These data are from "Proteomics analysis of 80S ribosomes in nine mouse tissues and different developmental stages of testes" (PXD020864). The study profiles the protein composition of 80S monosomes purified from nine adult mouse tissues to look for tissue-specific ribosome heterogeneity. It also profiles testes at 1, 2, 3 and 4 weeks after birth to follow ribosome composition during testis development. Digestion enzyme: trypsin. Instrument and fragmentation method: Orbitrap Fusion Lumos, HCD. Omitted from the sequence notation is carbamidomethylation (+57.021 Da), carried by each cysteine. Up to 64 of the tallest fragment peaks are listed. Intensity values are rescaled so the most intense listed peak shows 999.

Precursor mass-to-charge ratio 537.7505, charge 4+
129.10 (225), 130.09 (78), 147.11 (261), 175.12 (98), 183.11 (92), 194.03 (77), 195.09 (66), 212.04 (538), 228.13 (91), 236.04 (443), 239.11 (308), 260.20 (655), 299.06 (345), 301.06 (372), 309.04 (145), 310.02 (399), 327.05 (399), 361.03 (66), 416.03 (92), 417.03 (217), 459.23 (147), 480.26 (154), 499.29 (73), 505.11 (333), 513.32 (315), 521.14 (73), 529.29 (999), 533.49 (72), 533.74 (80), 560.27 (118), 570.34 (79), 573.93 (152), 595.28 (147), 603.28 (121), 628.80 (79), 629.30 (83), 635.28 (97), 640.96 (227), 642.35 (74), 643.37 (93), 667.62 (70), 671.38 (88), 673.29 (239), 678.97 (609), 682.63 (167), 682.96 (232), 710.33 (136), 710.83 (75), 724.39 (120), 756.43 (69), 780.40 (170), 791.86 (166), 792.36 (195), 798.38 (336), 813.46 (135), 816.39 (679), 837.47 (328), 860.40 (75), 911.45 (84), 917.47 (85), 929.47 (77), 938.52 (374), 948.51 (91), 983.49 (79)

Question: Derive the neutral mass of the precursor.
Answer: It is 2146.973 Da, since (m/z − 1.00728) × 4 gives that value.

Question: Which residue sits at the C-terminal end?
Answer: R, that is, arginine.

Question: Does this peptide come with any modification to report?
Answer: Modifications to report: none.

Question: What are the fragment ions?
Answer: [(175.12, "y1 +R"), (480.26, "y4 +FAS"), (595.28, "y5 +D"), (780.40, "y7 +GK"), (917.47, "y8 +H"), (459.23, "y8 2+"), (560.27, "y10 2+ +MA"), (628.80, "y11 2+ +H"), (710.33, "y12 2+ +Y"), (791.86, "y13 2+ +Y"), (860.40, "y14 2+ +H"), (573.93, "y14 3+"), (640.96, "y16 3+ +NS"), (678.97, "y17 3+ +N"), (228.13, "b2 +LN"), (533.49, "parent-NH3 4+"), (533.74, "parent-NH3 4+ isotope"), (629.30, "y11 2+ isotope"), (792.36, "y13 2+ isotope")]

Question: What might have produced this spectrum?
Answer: LNNSHYYHMAHGKDFASR
Certainty: confident
Alternatives: none close

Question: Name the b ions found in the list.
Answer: b2.

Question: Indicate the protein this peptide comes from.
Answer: Dihydrolipoyl dehydrogenase, mitochondrial (Dld, O08749), residues 92 to 109.

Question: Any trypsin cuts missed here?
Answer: Missed cleavages: 1; C-terminal to K13.